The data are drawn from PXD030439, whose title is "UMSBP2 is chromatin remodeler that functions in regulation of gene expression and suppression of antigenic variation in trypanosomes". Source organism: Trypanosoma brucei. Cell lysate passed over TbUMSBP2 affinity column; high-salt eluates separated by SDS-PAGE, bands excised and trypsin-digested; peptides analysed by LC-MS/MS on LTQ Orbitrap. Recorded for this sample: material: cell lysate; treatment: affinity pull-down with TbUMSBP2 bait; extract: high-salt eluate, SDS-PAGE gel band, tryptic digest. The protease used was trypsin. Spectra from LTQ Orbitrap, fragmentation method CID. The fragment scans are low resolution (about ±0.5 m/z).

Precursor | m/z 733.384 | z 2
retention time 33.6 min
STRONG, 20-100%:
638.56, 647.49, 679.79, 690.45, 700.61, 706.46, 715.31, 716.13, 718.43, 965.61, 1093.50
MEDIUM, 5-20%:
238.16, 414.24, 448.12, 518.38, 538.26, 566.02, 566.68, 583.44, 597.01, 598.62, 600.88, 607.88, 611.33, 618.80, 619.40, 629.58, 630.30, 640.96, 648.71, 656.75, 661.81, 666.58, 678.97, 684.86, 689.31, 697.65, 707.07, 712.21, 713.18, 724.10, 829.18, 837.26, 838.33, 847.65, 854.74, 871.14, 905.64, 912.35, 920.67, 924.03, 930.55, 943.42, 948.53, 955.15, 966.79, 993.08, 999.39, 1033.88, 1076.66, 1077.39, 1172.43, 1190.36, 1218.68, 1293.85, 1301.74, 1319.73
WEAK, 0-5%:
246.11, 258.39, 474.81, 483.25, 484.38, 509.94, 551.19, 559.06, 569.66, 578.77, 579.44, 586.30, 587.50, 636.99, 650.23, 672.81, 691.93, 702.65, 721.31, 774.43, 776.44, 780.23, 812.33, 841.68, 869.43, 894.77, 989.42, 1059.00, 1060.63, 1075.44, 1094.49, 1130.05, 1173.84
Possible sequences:
1) ATTVQQFATELEK [0.99]
PTMs: none | Chemical formula: C64H104N16O23 | Share of listed intensity explained: 30% | Bonds covered: 7 of 12 | Protein: Ubiquitin-like 1-activating enzyme E1A (Tb09.211.3610, Q38DE8) | Protein's organism: Trypanosoma brucei | Stretches of unproven order: A1-T2, T3-V4, Q6-F7, E10-E12
Assignments:
y11-H2O++	638.56
y11++	647.49
y8	965.61
y9	1093.50
y6	690.45
b9	948.53
y5	619.40
b12	1319.73
b9-H2O	930.55
y4	518.38
b6-H2O	611.33
b8	847.65
b12-H2O	1301.74
y8 isotope	966.79
y9-NH3	1076.66
b5-NH3	484.38
y9 isotope	1094.49
b7	776.44
b10-NH3	1060.63